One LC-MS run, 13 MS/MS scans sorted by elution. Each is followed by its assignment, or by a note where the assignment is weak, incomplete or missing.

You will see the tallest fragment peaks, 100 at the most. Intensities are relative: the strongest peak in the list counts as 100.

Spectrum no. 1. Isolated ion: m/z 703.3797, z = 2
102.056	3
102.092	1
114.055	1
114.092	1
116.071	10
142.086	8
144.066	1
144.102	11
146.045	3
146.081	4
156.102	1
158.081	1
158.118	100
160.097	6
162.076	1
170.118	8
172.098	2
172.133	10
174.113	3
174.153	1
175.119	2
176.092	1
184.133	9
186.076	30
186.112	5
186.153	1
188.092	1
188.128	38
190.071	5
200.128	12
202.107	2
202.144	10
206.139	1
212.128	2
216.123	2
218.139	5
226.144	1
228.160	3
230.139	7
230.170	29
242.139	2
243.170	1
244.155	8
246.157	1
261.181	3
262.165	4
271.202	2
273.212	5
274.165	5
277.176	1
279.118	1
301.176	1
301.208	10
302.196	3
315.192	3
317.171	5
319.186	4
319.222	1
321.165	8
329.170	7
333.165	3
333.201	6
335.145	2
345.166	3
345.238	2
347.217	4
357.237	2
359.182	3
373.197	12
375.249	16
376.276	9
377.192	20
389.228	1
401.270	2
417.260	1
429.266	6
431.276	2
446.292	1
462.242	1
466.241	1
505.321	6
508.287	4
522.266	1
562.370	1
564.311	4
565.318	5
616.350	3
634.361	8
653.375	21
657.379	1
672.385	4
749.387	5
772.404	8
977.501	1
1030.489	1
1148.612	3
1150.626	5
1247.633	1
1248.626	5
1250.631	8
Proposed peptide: [+229.1629]-AQK[+100.0160]DEEK[+229.1629] - 0.40
Fragment ions: 230.170 (intact tag); 301.208 (b1); 376.276 (y1); 634.361 (y3); 772.404 (b4); 429.266 (b2); 505.321 (y2); 749.387 (y4); 273.212 (a1); 102.056 (imm. E); 616.350 (y3-H2O); 401.270 (a2); 1030.489 (b6); 977.501 (y5); 657.379 (b3)

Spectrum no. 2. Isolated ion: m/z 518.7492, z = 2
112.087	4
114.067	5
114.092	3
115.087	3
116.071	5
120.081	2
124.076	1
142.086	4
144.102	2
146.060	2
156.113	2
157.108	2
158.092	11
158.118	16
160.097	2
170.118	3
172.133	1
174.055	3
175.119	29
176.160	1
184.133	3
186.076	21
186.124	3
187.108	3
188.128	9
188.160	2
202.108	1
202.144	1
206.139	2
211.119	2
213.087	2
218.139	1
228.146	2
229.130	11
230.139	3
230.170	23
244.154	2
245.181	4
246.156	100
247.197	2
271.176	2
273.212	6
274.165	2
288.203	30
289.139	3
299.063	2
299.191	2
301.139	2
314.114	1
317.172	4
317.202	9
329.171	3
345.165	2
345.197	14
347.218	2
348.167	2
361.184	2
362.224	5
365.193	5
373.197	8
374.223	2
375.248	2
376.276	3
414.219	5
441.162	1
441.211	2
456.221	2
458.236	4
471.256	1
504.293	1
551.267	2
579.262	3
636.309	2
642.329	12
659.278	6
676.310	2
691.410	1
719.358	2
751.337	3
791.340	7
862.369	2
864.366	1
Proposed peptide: [+229.1629]-DVPPDAR, carrying a calcium ion in place of two protons (+37.947 Da) at an undetermined site - 0.90
Fragment ions: 246.156 (y2); 175.119 (y1); 230.170 (intact tag); 158.092 (y1-NH3); 229.130 (y2-NH3); 791.340 (b5); 112.087 (imm. R-NH3); 458.236 (y4); 579.262 (b3); 157.108 (y1-H2O); 676.310 (b4); 228.146 (y2-H2O); 551.267 (a3); 361.184 (y3); 862.369 (b6); 441.211 (y4-NH3)

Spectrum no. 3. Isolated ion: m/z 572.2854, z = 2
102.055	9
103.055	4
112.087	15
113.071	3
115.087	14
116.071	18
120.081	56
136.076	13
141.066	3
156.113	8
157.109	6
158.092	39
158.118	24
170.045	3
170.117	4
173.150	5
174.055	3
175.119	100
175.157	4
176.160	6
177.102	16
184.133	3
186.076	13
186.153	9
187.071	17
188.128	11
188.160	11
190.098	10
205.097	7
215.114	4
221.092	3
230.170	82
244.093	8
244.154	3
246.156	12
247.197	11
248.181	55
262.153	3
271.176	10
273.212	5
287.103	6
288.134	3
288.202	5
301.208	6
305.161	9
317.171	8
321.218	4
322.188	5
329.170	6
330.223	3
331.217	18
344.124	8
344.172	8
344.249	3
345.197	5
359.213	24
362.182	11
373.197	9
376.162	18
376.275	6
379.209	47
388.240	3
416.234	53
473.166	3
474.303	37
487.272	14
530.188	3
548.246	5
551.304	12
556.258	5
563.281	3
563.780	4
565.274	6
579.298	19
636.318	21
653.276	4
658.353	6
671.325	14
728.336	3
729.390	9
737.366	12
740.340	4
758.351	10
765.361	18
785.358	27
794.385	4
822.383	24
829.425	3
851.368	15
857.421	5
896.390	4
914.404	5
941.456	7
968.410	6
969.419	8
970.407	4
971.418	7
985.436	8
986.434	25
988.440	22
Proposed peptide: [+229.1629]-Q[+0.9840]GYGEGFR - 0.99
Fragment ions: 175.119 (y1); 230.170 (intact tag); 120.081 (imm. F); 416.234 (b2); 379.209 (y3); 158.092 (y1-NH3); 785.358 (y7); 359.213 (b1); 822.383 (b6); 636.318 (b4); 579.298 (b3); 765.361 (b5); 331.217 (a1); 187.071 (int. GE); 177.102 (int. GF-CO); 112.087 (imm. R-NH3); 136.076 (imm. Y); 737.366 (a5); 551.304 (a3); 362.182 (y3-NH3); 102.055 (imm. E); 305.161 (y2-NH3); 244.093 (int. GEG); 205.097 (int. GF); 157.109 (y1-H2O); 565.274 (y5); 548.246 (y5-NH3); 322.188 (y2); 794.385 (a6); 563.780 (prec-H2O 2+ 13C); 221.092 (int. GY); 563.281 (prec-H2O 2+); 388.240 (a2); 728.336 (y6)

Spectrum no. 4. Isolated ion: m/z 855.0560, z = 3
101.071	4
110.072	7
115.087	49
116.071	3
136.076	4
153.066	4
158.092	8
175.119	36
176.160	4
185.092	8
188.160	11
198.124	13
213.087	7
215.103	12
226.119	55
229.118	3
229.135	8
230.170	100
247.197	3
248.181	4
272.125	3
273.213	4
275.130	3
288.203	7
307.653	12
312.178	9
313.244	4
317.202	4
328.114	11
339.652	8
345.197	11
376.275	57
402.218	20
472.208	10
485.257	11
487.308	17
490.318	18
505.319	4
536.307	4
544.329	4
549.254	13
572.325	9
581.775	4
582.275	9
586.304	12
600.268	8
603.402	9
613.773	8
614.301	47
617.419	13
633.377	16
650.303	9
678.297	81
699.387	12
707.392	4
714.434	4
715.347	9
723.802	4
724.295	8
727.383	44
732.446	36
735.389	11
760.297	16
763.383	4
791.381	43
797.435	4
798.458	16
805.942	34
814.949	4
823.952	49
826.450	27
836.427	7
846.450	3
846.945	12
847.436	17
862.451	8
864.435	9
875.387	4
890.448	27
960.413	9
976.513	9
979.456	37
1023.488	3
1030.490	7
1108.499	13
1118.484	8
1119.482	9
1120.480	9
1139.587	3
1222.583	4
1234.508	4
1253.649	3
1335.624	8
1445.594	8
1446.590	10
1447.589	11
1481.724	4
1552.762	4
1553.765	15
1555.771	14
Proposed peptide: [+229.1629]-DGM[+15.9949]ELVPQPDDGTSIC[+57.0215]QC[+57.0215]HR isolated at M+3 - 0.99
Fragment ions: 230.170 (intact tag); 678.297 (b4); 614.301 (b4-CH4SO); 727.383 (b5-CH4SO); 791.381 (b5); 175.119 (y1); 890.448 (b6); 826.450 (b6-CH4SO); 402.218 (b2); 760.297 (y5); 549.254 (b3); 328.114 (int. PDD); 1447.589 (y12 13C2); 345.197 (b1); 485.257 (b3-CH4SO); 1446.590 (y12 13C); 472.208 (y3); 960.413 (y7); 312.178 (y2); 1120.480 (y9 13C2); 1119.482 (y9 13C); 650.303 (a4); 1118.484 (y9); 158.092 (y1-NH3); 1445.594 (y12); 600.268 (y4); 862.451 (a6); 110.072 (imm. H); 317.202 (a1); 763.383 (a5); 101.071 (imm. Q)

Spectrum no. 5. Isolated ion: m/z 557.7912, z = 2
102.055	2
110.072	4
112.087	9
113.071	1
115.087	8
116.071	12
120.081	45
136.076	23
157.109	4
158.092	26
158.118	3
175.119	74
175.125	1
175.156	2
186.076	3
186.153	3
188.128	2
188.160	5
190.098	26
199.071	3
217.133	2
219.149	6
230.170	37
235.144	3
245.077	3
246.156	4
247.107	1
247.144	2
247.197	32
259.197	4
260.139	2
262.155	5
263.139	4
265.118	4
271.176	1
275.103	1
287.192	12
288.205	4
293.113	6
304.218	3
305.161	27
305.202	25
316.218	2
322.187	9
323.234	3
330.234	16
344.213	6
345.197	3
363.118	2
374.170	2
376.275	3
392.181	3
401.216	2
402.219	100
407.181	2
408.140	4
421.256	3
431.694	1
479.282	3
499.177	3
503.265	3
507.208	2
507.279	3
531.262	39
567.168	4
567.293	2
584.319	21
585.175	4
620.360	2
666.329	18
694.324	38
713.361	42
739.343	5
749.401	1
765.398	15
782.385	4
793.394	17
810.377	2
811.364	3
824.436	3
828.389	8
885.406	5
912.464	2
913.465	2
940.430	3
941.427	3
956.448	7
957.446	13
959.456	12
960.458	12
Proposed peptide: [+229.1629]-GN[+0.9840]EYVFR - 0.99
Fragment ions: 402.219 (b2); 175.119 (y1); 120.081 (imm. F); 713.361 (y5); 531.262 (b3); 694.324 (b4); 230.170 (intact tag); 305.161 (y2-NH3); 158.092 (y1-NH3); 136.076 (imm. Y); 584.319 (y4); 666.329 (a4); 793.394 (b5); 765.398 (a5); 287.192 (b1); 322.187 (y2); 112.087 (imm. R-NH3); 828.389 (y6); 219.149 (int. VF-CO); 293.113 (int. EY); 259.197 (a1); 263.139 (int. YV); 265.118 (int. EY-CO); 408.140 (int. N[+0.9840]EY); 157.109 (y1-H2O); 503.265 (a3); 421.256 (y3); 392.181 (int. EYV); 811.364 (y6-NH3); 235.144 (int. YV-CO); 245.077 (int. N[+0.9840]E); 374.170 (int. EYV-H2O); 810.377 (y6-H2O); 102.055 (imm. E); 567.293 (y4-NH3); 247.144 (int. VF); 507.208 (int. N[+0.9840]EYV); 275.103 (int. EY-H2O)

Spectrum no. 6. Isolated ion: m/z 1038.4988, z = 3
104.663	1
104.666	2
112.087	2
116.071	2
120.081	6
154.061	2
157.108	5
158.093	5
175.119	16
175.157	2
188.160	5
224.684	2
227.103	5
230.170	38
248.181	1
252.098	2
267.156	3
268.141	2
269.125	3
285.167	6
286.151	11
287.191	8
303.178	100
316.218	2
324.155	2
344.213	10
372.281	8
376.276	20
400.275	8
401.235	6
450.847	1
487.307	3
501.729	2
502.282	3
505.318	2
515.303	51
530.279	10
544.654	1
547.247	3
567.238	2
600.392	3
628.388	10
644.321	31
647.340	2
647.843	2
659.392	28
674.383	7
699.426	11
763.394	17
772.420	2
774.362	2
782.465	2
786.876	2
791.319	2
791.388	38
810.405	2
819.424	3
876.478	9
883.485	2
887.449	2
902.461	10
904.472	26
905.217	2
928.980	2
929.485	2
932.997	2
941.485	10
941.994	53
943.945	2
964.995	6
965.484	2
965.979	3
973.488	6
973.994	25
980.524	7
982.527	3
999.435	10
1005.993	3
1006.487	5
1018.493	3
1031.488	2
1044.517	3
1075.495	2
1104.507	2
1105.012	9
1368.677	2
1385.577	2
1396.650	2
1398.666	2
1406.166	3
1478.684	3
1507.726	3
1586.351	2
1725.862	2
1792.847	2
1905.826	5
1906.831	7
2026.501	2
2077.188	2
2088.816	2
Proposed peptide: [+229.1629]-NGENFIPPENETQGSLRPPEEEDQR isolated at M+2 - 0.65; [+229.1629]-NGENFIPPEN[+0.9840]ETQGSLRPPEEEDQR isolated at M+1 - 0.20
Either deamidation, or the instrument picked a heavier isotope.
Fragment ions (top candidate): 303.178 (y2); 791.388 (b5); 230.170 (intact tag); 644.321 (b4); 904.472 (b6); 763.394 (a5); 175.119 (y1); 286.151 (y2-NH3); 530.279 (b3); 999.435 (y8); 344.213 (b1); 876.478 (a6); 1105.012 (y19 2+ 13C); 285.167 (y2-H2O); 401.235 (b2); 120.081 (imm. F); 157.108 (y1-H2O); 158.093 (y1-NH3); 547.247 (y4); 502.282 (a3); 1104.507 (y19 2+); 567.238 (int. PPENE); 324.155 (int. PPE); 316.218 (a1); 774.362 (b5-NH3); 887.449 (b6-NH3); 112.087 (imm. R-NH3); 1396.650 (b23-NH3 2+)

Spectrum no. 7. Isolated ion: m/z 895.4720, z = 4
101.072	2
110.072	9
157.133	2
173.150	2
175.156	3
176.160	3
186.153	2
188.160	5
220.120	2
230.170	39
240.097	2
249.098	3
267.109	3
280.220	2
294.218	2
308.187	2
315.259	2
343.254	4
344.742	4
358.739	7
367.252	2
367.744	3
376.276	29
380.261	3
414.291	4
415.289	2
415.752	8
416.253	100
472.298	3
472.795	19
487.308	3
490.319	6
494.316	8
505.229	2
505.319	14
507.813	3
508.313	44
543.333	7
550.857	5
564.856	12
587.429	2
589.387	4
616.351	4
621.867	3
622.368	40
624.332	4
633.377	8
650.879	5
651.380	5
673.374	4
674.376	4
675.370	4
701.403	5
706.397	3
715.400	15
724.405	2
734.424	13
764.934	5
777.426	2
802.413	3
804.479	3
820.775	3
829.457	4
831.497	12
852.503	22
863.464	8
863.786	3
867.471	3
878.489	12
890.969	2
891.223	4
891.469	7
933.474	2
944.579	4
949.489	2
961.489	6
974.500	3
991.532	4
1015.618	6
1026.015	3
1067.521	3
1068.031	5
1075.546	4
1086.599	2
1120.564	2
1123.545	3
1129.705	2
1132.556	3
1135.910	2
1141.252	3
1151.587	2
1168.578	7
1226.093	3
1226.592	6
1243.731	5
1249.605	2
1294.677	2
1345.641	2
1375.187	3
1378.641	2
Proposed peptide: [+229.1629]-K[+229.1629]EDIAIN[+0.9840]GEVEGK[+229.1629]EEEEQETQEK[+229.1629] - 0.99
Fragment ions: 416.253 (b3 2+); 508.313 (b5 2+); 622.368 (b7 2+); 230.170 (intact tag); 376.276 (y1); 472.795 (b4 2+); 715.400 (b9 2+); 505.319 (y2); 734.424 (y4); 564.856 (b6 2+); 831.497 (b3); 633.377 (y3); 863.464 (y5); 1168.578 (y16 2+); 891.469 (prec-NH3 4+ 13C); 358.739 (b2 2+); 961.489 (y12 2+); 1226.592 (y17 2+ 13C); 1015.618 (b5); 1243.731 (b7); 764.934 (b10 2+); 651.380 (b8 2+ 13C); 650.879 (b8 2+); 891.223 (prec-NH3 4+); 944.579 (b4); 673.374 (int. EGK[+229.1629]E); 829.457 (b11 2+); 616.351 (y3-NH3); 991.532 (y6); 1075.546 (y14 2+); 706.397 (b9-H2O 2+); 1226.093 (y17 2+); 1026.015 (y13 2+); 974.500 (y6-NH3); 487.308 (y2-H2O); 1120.564 (y7); 308.187 (y3-H2O 2+); 294.218 (b1 2+); 1249.605 (y8); 415.289 (int. GK[+229.1629]); 587.429 (b1); 1294.677 (b17 2+); 890.969 (prec-H2O 4+); 777.426 (b15 3+); 1378.641 (y9); 101.072 (imm. Q)

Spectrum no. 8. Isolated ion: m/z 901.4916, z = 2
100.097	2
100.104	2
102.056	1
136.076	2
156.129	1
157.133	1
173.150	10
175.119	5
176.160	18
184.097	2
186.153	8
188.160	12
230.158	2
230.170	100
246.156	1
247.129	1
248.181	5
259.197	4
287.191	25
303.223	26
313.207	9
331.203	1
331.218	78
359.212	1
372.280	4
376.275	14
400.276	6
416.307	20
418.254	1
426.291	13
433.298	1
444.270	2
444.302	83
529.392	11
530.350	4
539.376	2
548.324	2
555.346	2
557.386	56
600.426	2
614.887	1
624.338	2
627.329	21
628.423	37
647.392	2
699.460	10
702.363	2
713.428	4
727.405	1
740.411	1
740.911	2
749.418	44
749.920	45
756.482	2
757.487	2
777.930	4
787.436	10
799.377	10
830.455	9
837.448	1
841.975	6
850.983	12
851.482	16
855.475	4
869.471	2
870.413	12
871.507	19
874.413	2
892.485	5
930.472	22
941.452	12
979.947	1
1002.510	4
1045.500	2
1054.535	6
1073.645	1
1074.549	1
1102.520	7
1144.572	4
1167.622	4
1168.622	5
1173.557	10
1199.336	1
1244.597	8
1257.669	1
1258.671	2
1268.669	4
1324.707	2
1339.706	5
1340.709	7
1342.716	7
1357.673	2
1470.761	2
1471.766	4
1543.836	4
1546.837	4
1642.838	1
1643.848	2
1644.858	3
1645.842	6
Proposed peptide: unidentified

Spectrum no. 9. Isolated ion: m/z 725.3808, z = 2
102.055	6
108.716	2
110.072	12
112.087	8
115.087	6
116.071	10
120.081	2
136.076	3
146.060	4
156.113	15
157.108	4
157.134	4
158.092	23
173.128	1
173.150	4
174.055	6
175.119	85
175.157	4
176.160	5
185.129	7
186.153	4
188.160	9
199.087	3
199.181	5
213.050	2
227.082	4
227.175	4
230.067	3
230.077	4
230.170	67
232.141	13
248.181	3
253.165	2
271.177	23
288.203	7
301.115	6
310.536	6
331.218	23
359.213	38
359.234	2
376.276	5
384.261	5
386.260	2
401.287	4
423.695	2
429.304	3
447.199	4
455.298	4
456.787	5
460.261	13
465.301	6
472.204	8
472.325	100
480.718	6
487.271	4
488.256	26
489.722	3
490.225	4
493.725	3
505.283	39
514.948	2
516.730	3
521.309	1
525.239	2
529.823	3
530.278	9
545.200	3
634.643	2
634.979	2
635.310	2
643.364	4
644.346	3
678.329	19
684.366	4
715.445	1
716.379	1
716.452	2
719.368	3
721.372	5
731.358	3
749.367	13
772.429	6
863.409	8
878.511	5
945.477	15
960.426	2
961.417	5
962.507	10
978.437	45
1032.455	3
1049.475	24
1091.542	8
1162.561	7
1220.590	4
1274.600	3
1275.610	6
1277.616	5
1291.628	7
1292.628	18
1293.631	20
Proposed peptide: [+229.1629]-EEW[+3.9949]ANDALLR - 0.90
Fragment ions: 472.325 (y4); 175.119 (y1); 230.170 (intact tag); 978.437 (b6); 359.213 (b1); 488.256 (b2); 1049.475 (b7); 331.218 (a1); 158.092 (y1-NH3); 271.177 (y2-NH3); 678.329 (b3); 945.477 (y8-NH3); 749.367 (b4); 460.261 (a2); 962.507 (y8); 112.087 (imm. R-NH3); 1091.542 (y9); 863.409 (b5); 1162.561 (b8); 185.129 (int. AL); 288.203 (y2); 301.115 (int. AND); 772.429 (y7); 102.055 (imm. E); 961.417 (b6-NH3); 199.181 (int. LL-CO); 721.372 (a4); 384.261 (y3-NH3); 157.108 (y1-H2O); 684.366 (y6-NH3); 455.298 (y4-NH3); 157.134 (int. AL-CO); 401.287 (y3); 230.077 (int. ND); 227.175 (int. LL); 1032.455 (b7-NH3); 731.358 (b4-H2O); 960.426 (b6-H2O); 716.379 (prec-H2O 2+)

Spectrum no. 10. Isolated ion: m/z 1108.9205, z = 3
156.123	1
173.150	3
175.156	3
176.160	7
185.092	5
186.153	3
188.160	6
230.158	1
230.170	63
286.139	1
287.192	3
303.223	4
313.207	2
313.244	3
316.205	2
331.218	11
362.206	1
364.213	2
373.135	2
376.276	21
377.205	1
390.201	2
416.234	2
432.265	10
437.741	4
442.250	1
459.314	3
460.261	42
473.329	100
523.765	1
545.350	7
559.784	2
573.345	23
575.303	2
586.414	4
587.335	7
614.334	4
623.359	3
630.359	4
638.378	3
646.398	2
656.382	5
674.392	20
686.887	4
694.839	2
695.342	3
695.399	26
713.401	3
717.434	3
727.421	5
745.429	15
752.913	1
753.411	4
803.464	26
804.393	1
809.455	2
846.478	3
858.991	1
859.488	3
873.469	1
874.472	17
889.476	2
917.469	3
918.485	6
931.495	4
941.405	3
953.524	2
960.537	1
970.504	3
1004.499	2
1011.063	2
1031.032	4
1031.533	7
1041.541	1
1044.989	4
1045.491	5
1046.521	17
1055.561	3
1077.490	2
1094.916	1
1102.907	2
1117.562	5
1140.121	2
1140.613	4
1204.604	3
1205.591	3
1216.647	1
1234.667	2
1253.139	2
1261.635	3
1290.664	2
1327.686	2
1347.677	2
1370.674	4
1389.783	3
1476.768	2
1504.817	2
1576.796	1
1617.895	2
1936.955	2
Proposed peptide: [+229.1629]-TEITAEGNASTTTTVIDNK[+229.1629]N[+0.9840]GC[+57.0215]IPK[+229.1629] isolated at M+1 - 0.90
Fragment ions: 473.329 (y2); 230.170 (intact tag); 460.261 (b2); 803.464 (y5); 695.399 (y8 2+); 573.345 (b3); 376.276 (y1); 674.392 (b4); 874.472 (b6); 745.429 (b5); 331.218 (b1); 432.265 (a2); 587.335 (int. DNK[+229.1629]); 545.350 (a3); 918.485 (y6); 727.421 (b5-H2O); 656.382 (b4-H2O); 303.223 (a1); 931.495 (b7); 586.414 (y3); 686.887 (y8-NH3 2+); 1140.613 (y17 2+ 13C); 753.411 (y9 2+ 13C); 1389.783 (y8); 859.488 (y11 2+ 13C); 638.378 (y7 2+); 846.478 (a6); 717.434 (a5); 1617.895 (y10); 1504.817 (y9); 809.455 (y10 2+); 646.398 (a4); 1140.121 (y17 2+); 1102.907 (prec-NH3 3+); 858.991 (y11 2+); 442.250 (b2-H2O); 752.913 (y9 2+); 1216.647 (y19-H2O 2+)

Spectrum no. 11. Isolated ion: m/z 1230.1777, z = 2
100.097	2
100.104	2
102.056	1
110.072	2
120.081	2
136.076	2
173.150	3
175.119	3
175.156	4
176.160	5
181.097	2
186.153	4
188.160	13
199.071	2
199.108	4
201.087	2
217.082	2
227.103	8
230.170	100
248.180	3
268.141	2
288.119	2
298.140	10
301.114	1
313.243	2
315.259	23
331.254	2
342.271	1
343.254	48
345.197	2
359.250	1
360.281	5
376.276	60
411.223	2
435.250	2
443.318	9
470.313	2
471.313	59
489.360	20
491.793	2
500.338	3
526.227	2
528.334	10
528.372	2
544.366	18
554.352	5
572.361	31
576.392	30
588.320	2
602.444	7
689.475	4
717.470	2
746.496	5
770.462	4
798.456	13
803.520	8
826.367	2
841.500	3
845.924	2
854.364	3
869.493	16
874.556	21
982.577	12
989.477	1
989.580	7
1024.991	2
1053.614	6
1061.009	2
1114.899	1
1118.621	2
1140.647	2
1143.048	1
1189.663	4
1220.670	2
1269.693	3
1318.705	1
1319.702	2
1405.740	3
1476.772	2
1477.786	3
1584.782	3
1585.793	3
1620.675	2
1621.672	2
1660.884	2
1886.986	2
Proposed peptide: [+229.1629]-LQTPEALASEAEDAGGISIK[+229.1629] isolated at M+1 - 0.99
Fragment ions: 230.170 (intact tag); 376.276 (y1); 471.313 (b2); 343.254 (b1); 572.361 (b3); 576.392 (y3); 315.259 (a1); 874.556 (y7); 489.360 (y2); 544.366 (a3); 869.493 (b6); 798.456 (b5); 982.577 (b7); 298.140 (int. PEA); 443.318 (a2); 227.103 (int. PE); 803.520 (y6); 989.580 (y8); 1053.614 (b8); 554.352 (b3-H2O); 746.496 (y5); 770.462 (a5); 199.108 (int. TP); 689.475 (y4); 1189.663 (y10); 1405.740 (y12); 841.500 (a6); 1477.786 (y13 13C); 1585.793 (b13 13C); 1269.693 (b10); 1584.782 (b13); 1118.621 (y9); 1476.772 (y13); 1319.702 (y11 13C); 201.087 (int. EA); 1886.986 (y17); 1220.670 (prec-H2O 2+); 288.119 (int. ASE); 411.223 (int. PEAL); 1140.647 (b9); 181.097 (int. TP-H2O); 199.071 (int. SE-H2O); 217.082 (int. SE); 1660.884 (y15); 1318.705 (y11); 359.250 (y1-NH3); 301.114 (int. DAGG); 102.056 (imm. E)

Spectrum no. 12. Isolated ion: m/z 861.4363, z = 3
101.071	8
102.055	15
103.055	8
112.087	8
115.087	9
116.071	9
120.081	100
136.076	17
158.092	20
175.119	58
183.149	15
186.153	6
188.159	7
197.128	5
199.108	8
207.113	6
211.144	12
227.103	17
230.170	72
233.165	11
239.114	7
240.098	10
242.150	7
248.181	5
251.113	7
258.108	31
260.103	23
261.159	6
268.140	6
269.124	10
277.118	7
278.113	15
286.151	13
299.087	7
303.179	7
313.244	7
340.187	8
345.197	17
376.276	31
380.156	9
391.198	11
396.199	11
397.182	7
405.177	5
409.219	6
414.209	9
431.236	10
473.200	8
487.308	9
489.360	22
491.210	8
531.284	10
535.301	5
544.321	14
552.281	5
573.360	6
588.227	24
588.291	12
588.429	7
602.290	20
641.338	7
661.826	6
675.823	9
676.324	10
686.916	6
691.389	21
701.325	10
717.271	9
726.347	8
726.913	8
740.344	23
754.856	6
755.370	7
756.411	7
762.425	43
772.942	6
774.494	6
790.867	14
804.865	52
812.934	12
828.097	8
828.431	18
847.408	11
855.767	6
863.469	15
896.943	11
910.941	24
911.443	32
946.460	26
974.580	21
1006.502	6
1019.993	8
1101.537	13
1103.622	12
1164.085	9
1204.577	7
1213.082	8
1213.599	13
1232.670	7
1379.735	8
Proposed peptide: [+229.1629]-SERDEK[+100.0160]EFEELVAFIQQR - 0.85
Fragment ions: 120.081 (imm. F); 230.170 (intact tag); 175.119 (y1); 804.865 (b10 2+); 762.425 (y6); 911.443 (b12 2+ 13C); 946.460 (b13 2+); 910.941 (b12 2+); 740.344 (b9 2+); 974.580 (y8); 691.389 (y5); 602.290 (b7 2+); 158.092 (y1-NH3); 102.055 (imm. E); 544.321 (y4); 286.151 (y2-NH3); 1103.622 (y9); 431.236 (y3); 676.324 (b8 2+ 13C); 675.823 (b8 2+); 414.209 (y3-NH3); 1379.735 (y11); 1019.993 (b14 2+); 112.087 (imm. R-NH3); 101.071 (imm. Q); 303.179 (y2); 1232.670 (y10); 855.767 (prec-NH3 3+)

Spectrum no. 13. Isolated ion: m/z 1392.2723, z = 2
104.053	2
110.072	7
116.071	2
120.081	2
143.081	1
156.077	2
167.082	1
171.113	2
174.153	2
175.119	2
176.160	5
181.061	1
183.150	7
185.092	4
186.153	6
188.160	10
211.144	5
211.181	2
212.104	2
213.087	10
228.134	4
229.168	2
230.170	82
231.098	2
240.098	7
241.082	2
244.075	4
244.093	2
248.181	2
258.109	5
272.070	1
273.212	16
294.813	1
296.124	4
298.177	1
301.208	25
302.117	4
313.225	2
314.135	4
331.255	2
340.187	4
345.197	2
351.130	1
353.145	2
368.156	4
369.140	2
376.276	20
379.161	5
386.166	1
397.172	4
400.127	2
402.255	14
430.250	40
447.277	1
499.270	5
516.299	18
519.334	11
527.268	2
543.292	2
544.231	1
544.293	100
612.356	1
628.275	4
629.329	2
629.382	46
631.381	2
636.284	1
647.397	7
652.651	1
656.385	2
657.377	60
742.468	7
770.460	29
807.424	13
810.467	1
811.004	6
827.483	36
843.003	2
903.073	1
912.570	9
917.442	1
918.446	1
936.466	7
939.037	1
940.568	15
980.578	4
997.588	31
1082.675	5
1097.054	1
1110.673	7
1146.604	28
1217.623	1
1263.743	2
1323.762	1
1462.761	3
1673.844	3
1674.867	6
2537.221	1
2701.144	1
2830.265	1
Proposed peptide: [+229.1629]-AENIIGLGLPDTTIPIEC[+57.0215]QE[+14.0157]K[+229.1629] - 0.90
Fragment ions: 544.293 (b3); 230.170 (intact tag); 657.377 (b4); 629.382 (y3-H2O); 430.250 (b2); 827.483 (b6); 997.588 (b8); 770.460 (b5); 1146.604 (y7); 301.208 (b1); 376.276 (y1); 516.299 (a3); 273.212 (a1); 940.568 (b7); 402.255 (a2); 807.424 (y4); 519.334 (y2); 213.087 (int. PD); 912.570 (a7); 183.150 (int. LP-CO); 742.468 (a5); 936.466 (y5); 1110.673 (b9); 647.397 (y3); 211.144 (int. LP); 1082.675 (a9); 185.092 (int. PD-CO); 314.135 (int. PDT); 340.187 (int. PIE); 228.134 (int. NI); 296.124 (int. PDT-H2O); 628.275 (int. PIEC[+57.0215]Q); 527.268 (b3-NH3); 171.113 (int. IG); 244.093 (int. EN)

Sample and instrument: Species sampled: Mus musculus. Sample details: strain: C57BL/6 background; material: tibialis anterior muscle; health: mixed: healthy and Duchenne muscular dystrophy models; time: 16 weeks of age; multiplexed genotypes: wild type, mdx, mdx52 (3 mice each); fraction: IEF fraction 20. Protein cleavage by trypsin. How were the spectra acquired? On Q Exactive, using HCD.